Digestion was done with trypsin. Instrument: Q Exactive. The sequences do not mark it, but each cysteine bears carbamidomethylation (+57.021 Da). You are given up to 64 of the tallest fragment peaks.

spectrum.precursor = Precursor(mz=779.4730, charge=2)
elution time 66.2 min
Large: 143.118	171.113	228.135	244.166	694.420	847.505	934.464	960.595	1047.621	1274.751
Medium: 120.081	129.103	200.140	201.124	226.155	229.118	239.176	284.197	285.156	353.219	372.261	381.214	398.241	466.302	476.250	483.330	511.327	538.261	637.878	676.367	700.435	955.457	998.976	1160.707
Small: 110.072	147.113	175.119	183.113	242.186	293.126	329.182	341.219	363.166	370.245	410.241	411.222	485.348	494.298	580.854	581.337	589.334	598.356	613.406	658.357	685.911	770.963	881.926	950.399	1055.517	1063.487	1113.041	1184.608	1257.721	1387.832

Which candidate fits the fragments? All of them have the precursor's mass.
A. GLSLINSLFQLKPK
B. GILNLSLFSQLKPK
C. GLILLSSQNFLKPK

Answer: B

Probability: 0.99
Ions assigned:
ion	m/z
y1	147.11
y2	244.17
y3	372.26
y4	485.35
y5	613.41
y6	700.44
y7	847.51
y8	960.60
y9	1047.62
y10	1160.71
y10²⁺	580.85
y11	1274.75
y11²⁺	637.88
y12	1387.83
y12²⁺	694.42
b2	171.11
b3	284.20
b4	398.24
b5	511.33
b6	598.36
y1-H2O	129.10
y2-H2O	226.16
y11-NH3	1257.72
y12-NH3²⁺	685.91
b4-NH3	381.21
b5-NH3	494.30
a2	143.12
a4	370.25
a5	483.33
parent-NH3²⁺	770.96
int. LS-H2O	183.11
int. LN-CO	200.14
int. LS	201.12
int. LN	228.14
int. LK	242.19
int. SQL	329.18
int. ILN	341.22
int. FSQ	363.17
int. LFSQ	476.25
imm F	120.08